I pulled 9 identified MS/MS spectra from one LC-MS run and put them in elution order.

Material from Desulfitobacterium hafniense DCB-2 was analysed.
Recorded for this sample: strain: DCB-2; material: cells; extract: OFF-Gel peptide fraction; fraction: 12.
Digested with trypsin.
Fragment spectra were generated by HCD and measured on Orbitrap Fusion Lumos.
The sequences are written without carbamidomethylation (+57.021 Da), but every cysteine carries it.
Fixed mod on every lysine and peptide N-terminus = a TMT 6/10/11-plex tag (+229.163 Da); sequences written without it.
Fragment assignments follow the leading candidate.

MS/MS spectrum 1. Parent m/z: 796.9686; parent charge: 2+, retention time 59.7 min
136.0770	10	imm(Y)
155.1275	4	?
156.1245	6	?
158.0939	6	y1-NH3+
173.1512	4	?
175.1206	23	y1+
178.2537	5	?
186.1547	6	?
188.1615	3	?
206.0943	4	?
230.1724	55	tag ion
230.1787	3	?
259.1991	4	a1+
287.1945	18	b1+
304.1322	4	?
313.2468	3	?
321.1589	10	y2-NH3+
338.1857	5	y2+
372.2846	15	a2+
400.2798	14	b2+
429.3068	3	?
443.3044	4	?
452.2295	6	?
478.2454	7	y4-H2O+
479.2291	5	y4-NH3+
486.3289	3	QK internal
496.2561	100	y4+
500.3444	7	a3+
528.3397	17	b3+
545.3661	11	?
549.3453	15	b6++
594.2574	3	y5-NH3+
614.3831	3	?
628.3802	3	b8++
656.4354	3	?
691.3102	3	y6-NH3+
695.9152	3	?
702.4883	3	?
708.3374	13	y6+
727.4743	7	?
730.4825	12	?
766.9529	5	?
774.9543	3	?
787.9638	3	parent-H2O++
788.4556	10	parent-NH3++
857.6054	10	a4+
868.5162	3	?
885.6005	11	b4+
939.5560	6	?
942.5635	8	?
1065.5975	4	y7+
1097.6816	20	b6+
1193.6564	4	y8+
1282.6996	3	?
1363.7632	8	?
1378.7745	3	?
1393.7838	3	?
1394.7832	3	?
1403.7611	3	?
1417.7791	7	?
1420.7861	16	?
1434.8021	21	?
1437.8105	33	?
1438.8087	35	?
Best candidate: GIQKPDGTYR 99%

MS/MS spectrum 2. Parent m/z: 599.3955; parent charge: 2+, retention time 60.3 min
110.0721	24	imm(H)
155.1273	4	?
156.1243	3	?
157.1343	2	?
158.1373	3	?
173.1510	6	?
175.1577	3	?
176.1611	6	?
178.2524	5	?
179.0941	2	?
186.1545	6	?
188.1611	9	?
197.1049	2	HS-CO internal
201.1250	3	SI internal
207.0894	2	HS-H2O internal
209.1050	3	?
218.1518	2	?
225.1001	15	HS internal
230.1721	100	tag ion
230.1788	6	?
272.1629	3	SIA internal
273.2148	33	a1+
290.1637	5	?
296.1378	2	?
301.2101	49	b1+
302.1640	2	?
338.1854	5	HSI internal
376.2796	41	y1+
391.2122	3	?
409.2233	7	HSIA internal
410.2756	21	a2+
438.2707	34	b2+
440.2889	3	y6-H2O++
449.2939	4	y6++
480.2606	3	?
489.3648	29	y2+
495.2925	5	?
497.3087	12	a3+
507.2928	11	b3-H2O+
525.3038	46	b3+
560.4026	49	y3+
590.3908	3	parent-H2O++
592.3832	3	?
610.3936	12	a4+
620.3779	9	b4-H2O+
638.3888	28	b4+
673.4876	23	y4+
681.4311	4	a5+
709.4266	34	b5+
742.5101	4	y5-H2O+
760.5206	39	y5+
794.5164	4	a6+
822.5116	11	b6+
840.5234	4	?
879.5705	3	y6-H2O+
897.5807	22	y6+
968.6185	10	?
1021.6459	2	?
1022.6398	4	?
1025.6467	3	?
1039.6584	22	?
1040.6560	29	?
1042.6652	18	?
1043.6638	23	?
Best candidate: AHSIALK 99%

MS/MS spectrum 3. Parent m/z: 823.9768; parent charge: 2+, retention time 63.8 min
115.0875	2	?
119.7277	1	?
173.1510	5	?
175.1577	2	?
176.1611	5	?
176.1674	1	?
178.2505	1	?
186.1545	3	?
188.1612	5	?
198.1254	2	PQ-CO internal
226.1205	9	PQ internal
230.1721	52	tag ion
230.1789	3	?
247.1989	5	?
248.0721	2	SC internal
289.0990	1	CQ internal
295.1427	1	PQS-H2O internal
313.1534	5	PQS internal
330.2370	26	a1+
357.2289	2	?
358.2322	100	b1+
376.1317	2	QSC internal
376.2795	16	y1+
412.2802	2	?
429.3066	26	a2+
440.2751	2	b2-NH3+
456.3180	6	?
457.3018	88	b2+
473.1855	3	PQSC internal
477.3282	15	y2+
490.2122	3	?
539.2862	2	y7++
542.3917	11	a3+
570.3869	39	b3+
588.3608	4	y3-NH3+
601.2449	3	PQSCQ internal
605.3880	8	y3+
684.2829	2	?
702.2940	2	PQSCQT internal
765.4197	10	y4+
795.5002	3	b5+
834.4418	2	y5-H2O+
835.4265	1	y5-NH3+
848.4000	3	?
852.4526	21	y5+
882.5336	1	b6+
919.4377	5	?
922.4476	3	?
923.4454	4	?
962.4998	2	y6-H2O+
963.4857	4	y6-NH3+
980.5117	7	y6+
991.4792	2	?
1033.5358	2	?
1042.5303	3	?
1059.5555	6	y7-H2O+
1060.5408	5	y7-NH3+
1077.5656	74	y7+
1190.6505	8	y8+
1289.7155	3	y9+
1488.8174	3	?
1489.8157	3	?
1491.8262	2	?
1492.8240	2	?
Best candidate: QVIPQSCQTK 99%

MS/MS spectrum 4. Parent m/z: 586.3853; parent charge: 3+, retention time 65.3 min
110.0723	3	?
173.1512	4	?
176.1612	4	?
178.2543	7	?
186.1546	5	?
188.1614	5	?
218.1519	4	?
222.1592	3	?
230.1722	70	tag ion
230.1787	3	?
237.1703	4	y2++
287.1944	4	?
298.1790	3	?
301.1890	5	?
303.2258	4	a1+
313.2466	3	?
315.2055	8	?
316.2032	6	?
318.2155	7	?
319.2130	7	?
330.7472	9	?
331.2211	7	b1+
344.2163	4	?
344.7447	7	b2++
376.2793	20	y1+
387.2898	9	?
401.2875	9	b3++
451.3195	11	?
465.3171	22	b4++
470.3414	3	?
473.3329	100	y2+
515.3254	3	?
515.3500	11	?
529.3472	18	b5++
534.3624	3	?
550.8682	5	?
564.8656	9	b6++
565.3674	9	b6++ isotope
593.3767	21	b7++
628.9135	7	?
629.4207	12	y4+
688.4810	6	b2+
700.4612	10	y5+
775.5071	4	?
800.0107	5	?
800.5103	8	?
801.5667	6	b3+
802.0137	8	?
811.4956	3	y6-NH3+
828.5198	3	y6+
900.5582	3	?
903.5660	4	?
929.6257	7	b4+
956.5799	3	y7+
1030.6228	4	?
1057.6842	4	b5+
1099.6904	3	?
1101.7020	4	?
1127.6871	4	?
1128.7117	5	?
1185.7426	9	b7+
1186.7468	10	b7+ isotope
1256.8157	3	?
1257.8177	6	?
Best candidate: TKLQQAGVPK 99%

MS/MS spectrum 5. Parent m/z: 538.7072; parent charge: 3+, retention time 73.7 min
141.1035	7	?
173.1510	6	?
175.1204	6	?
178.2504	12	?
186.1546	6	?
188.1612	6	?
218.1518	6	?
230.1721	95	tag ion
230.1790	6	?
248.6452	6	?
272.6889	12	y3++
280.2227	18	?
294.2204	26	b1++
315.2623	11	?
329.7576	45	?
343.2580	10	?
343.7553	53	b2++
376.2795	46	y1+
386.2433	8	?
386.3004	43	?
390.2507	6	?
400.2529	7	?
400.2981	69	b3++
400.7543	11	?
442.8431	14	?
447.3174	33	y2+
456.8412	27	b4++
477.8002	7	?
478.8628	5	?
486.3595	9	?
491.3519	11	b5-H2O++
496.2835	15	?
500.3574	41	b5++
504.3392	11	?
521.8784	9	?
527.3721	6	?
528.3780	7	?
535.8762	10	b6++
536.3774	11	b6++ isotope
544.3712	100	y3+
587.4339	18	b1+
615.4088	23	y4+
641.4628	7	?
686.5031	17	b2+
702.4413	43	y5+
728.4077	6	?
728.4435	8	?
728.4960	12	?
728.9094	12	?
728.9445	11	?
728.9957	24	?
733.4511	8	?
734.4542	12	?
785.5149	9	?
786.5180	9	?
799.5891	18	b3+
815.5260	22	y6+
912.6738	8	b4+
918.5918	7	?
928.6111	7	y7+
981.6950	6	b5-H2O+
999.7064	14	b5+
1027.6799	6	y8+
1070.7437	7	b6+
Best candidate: KVIISAPAK 99%

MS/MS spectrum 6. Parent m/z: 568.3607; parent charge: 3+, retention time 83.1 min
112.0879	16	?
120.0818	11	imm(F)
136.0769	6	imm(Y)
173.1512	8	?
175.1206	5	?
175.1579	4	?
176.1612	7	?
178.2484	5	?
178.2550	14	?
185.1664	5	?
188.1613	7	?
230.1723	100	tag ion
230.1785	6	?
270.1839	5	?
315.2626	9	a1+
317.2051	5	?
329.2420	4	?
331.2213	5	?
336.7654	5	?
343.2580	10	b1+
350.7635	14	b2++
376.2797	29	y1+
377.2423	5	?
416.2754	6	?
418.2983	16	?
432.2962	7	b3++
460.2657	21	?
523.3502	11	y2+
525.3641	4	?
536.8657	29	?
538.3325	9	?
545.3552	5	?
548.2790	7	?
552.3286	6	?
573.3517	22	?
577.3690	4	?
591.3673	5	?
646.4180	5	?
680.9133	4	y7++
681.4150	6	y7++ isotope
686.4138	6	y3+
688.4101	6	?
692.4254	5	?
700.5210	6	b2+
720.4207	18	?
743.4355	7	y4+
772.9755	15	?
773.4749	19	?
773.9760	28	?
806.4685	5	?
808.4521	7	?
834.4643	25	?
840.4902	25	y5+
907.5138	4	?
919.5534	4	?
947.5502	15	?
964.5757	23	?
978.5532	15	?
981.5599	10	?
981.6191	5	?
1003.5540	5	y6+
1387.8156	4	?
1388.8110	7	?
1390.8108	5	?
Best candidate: IKYPGYFK 99%

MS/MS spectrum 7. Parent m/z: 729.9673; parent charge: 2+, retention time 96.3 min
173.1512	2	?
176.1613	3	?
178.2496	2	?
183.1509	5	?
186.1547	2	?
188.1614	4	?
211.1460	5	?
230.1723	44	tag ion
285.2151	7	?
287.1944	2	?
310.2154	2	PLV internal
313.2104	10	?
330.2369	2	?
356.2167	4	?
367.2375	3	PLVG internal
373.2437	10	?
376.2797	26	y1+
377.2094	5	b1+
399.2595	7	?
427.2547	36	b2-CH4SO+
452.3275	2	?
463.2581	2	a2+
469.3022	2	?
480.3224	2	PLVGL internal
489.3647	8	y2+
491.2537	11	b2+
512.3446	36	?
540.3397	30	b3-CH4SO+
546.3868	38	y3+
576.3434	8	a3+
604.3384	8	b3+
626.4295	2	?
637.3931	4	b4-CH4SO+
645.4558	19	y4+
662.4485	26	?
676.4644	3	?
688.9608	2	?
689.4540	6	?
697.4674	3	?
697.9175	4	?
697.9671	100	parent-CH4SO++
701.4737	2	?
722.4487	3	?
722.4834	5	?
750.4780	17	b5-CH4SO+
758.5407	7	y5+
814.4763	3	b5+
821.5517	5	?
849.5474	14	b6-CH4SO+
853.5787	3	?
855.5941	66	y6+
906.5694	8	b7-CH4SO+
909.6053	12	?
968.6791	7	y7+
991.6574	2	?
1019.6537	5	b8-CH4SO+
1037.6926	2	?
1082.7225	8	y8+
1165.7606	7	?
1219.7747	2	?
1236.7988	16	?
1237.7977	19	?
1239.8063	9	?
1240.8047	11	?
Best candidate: M(ox)NLPLVGLK 99%

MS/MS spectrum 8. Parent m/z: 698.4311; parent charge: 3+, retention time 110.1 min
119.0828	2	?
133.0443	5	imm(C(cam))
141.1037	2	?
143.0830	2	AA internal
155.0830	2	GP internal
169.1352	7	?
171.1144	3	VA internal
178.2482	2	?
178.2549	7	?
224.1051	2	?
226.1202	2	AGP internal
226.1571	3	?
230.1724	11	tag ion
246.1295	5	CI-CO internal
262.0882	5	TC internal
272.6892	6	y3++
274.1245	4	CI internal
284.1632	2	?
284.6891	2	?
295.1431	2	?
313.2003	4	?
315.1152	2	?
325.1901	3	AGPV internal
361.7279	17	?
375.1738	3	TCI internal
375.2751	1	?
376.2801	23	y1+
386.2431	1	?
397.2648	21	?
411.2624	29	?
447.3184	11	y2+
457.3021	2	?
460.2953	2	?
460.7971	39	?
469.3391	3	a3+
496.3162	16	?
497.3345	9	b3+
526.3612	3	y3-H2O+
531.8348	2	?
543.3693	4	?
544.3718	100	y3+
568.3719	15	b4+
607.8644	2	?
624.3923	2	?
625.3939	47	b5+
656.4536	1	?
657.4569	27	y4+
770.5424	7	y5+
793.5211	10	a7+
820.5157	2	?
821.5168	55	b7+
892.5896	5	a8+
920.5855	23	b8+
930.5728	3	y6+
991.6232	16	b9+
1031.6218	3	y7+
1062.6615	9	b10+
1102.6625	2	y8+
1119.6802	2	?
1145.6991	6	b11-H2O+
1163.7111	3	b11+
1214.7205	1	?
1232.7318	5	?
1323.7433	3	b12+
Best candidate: GPLAGPVVAATCILPAK 99%

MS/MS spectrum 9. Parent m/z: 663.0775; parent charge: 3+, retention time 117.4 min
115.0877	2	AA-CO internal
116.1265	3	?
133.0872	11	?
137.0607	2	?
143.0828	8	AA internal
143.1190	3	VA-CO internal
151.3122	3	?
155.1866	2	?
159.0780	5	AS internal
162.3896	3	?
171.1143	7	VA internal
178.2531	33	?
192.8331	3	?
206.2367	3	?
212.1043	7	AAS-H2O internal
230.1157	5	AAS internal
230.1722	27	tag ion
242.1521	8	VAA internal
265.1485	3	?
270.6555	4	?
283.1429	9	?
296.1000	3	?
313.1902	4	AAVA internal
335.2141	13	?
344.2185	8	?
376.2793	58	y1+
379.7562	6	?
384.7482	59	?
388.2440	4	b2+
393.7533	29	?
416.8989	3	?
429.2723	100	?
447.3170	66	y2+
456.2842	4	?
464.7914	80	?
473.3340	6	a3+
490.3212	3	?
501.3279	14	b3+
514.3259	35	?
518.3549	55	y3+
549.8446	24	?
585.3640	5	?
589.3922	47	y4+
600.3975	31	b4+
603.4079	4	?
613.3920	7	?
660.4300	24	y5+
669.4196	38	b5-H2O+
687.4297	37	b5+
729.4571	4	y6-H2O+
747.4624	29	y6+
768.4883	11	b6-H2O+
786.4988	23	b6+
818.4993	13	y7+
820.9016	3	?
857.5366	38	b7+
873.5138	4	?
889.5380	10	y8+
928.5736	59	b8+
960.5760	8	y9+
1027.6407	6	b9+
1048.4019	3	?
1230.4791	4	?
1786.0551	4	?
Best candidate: ASLVSVAAVAAASAAAAK 99%